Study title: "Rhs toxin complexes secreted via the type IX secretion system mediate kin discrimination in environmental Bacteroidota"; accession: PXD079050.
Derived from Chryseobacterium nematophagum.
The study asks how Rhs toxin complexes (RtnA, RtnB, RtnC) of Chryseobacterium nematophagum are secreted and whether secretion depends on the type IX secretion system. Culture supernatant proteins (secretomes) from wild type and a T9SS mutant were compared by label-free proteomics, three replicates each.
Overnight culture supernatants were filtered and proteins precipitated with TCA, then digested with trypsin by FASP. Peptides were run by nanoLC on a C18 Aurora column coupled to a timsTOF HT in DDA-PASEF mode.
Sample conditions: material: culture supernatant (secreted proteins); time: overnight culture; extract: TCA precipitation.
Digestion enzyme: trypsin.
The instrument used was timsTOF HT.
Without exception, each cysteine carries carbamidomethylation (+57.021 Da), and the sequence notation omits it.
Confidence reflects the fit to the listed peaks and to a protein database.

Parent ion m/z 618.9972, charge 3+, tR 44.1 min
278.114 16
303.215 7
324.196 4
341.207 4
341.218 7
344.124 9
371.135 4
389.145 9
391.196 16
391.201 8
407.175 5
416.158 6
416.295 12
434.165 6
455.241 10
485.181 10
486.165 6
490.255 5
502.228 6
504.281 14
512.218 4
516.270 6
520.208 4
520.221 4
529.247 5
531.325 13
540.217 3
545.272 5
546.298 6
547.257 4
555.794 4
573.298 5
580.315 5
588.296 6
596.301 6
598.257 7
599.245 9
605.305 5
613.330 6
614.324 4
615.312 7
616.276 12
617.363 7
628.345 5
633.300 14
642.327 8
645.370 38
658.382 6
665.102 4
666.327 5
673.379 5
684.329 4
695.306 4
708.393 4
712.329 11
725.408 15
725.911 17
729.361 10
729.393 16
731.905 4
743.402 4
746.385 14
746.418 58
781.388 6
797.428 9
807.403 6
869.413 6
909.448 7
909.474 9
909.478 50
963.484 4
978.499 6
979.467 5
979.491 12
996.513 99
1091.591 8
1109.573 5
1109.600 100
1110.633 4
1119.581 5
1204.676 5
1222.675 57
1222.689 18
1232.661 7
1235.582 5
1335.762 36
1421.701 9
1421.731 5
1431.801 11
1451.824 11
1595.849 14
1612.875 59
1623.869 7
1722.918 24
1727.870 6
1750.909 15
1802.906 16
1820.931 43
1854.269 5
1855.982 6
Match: NQYNILLSYTNDIRK
Estimated confidence: uncertain, 50%
Close rivals: NQYNLLLSYTNDIRK - uncertain, 50%
I/L variants: identical fragment masses.
Observed mass: 1853.970 Da
Fragment matches (best match): {"YN internal": 278.114, "y2": 303.215, "NIL internal": 341.218, "b3-NH3": 389.145, "YNI internal": 391.201, "y3": 416.295, "y7^2": 455.241, "YNIL internal": 504.281, "b4": 520.221, "y4": 531.325, "y9-H2O^2": 546.298, "a5": 605.305, "b5-NH3": 616.276, "y5-NH3": 628.345, "b5": 633.300, "y5": 645.370, "y12^2": 725.408, "y12^2 M+1": 725.911, "b6-NH3": 729.361, "y6-NH3": 729.393, "b6": 746.385, "y6": 746.418, "y7": 909.478, "y8-H2O": 978.499, "y8-NH3": 979.491, "y8": 996.513, "y9-H2O": 1091.591, "b9": 1109.573, "y9": 1109.600, "y10-H2O": 1204.676, "y10": 1222.675, "y11": 1335.762, "y12-H2O": 1431.801, "y13-NH3": 1595.849, "y13": 1612.875, "y14-H2O": 1722.918}